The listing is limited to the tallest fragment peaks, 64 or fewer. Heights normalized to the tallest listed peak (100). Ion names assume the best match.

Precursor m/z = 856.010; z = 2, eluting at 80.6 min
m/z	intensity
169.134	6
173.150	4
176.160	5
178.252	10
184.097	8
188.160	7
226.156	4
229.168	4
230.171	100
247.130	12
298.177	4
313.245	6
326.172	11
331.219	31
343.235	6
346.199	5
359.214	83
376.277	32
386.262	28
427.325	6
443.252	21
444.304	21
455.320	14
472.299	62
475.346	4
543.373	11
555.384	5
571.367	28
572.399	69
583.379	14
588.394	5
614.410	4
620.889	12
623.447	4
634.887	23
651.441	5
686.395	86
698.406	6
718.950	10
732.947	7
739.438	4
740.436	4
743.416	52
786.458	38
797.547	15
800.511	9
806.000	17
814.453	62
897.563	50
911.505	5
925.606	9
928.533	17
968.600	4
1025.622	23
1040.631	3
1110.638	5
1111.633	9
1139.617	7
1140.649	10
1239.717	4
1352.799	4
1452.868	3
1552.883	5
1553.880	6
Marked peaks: 376.277 (y1 +K(tmt)), 475.346 (y2 +V), 572.399 (y3 +P), 800.511 (y4 +K(succ)), 897.563 (y5 +P), 968.600 (y6 +A), 1025.622 (y7 +G), 1140.649 (y8 +D), 1239.717 (y9 +V), 1352.799 (y10 +L), 359.214 (b1 +(tmt)-E), 472.299 (b2 +L), 571.367 (b3 +V), 686.395 (b4 +D), 743.416 (b5 +G), 814.453 (b6 +A), 911.505 (b7 +P), 1139.617 (b8 +K(succ)), 331.219 (a1), 444.304 (a2), 543.373 (a3), 786.458 (a6), 298.177 (internal PK(succ)-CO), 326.172 (internal PK(succ)), 230.171 (whole tag)
Sequence: (tmt)-ELVDGAPK(succ)PVK(tmt)
Reliability: 90%
Modifications: a TMT 6/10/11-plex tag on the N-terminus, succinylation on K8 and a TMT 6/10/11-plex tag on K11 | Formula: C72[13C]8H133N15[15N]2O23 | Theoretical neutral mass: 1709.9969 Da | Matched intensity: 70% | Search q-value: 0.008 | Protein's organism: Desulfitobacterium hafniense

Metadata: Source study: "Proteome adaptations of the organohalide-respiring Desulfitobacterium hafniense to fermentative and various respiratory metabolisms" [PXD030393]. Organism: Desulfitobacterium hafniense DCB-2. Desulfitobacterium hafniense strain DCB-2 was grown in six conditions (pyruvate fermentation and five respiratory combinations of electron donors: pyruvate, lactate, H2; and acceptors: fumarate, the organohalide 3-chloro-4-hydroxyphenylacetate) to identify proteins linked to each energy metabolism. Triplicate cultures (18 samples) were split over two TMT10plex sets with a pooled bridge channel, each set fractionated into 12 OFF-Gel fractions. The sample: strain: DCB-2; material: cells; extract: OFF-Gel peptide fraction; fraction: 01. Proteins were cut into peptides with trypsin. Acquisition details: instrument Orbitrap Fusion Lumos, fragmentation HCD.